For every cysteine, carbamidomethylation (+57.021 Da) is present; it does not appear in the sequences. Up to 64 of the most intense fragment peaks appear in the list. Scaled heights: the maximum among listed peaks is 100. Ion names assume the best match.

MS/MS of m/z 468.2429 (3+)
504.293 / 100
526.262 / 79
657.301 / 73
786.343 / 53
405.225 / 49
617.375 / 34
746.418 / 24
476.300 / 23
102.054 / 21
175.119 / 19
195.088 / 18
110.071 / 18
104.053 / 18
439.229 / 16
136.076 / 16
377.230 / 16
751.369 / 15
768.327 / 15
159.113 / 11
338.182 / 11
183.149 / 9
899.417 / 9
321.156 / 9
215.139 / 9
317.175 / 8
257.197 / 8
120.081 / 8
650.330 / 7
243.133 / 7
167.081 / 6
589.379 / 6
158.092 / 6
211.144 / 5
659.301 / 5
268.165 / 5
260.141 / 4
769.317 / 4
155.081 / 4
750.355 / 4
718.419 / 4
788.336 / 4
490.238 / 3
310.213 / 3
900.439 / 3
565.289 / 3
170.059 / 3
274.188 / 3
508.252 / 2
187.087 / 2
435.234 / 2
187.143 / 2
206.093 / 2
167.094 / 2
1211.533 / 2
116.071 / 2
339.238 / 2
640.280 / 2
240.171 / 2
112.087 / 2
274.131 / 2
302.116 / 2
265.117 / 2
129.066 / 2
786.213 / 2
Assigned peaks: 102.054 is Imm-E; 104.053 is Imm-M; 110.071 is Imm-H; 112.087 is Imm-R-NH3; 136.076 is Imm-Y; 155.081 is internal GP; 158.092 is y1-NH3; 167.094 is a2; 175.119 is y1; 183.149 is internal PI-CO; 195.088 is b2; 211.144 is internal PI; 215.139 is internal LE-CO; 243.133 is internal LE; 265.117 is internal TY; 268.165 is internal GPI; 274.131 is b3-H2O; 310.213 is internal PIV; 321.156 is y2-NH3; 338.182 is y2; 377.230 is a4; 405.225 is b4; 439.229 is y3; 476.300 is a5; 504.293 is b5; 508.252 is y4-H2O; 526.262 is y4; 589.379 is a6; 617.375 is b6; 640.280 is y5-NH3; 657.301 is y5; 718.419 is a7; 746.418 is b7; 768.327 is y6-H2O; 769.317 is y6-NH3; 786.343 is y6
Assignment: HGPIVLEMSTYR
Confidence: 99%
Competing matches: n/a
PTMs: none
Formula: C62H99N17O18S
Error: -0.4 ppm
Bonds covered: 9 of 11
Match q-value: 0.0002
Protein match: Pyruvate dehydrogenase E1 component subunit alpha (Pdha2, Q9W4H4)
Residues: 278-289
Species: Drosophila melanogaster
Precursor neutral mass: 1401.707 Da
Order not shown by the fragments: H1-G2, P3-I4

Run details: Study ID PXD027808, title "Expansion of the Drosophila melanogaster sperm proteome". In terms of species, the sample is from Drosophila melanogaster. Experimental condition: strain: w1118; material: sperm from seminal vesicles; time: 7 days old; medium: cornmeal medium. Cleaved with trypsin. These spectra were measured on Q Exactive.